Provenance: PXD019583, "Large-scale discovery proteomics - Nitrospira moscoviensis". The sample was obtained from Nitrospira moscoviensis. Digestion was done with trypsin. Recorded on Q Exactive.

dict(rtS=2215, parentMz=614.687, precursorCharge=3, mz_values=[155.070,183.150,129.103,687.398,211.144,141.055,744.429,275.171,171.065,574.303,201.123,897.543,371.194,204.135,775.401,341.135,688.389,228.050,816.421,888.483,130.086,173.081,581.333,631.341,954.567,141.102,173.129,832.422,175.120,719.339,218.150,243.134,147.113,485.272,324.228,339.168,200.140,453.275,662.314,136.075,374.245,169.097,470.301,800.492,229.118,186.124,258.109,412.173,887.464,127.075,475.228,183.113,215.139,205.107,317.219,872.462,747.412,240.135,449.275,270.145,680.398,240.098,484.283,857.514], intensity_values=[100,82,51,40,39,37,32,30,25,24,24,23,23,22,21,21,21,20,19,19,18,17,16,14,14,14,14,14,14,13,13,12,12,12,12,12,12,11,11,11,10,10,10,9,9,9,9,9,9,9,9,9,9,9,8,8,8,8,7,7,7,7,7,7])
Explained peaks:
m/z 129.103: y1-H2O+
m/z 130.086: y1-NH3+
m/z 147.113: y1+
m/z 173.129: a2+
m/z 183.113: b2-H2O+
m/z 200.140: y2-H2O+
m/z 201.123: b2+
m/z 218.150: y2+
m/z 270.145: b3-H2O+
m/z 317.219: y3+
m/z 631.341: y5+
m/z 662.314: b6+
m/z 744.429: y6+
m/z 747.412: a7+
m/z 775.401: b7+
m/z 857.514: y7+
m/z 888.483: b8+
m/z 954.567: y8+
Peptide: ISSMKDLLPILE[Carbamidomethyl]QVAK
Certainty: 0.40
Other contenders: another sequence or form, probability 0.60
Precursor neutral mass: 1841.039 Da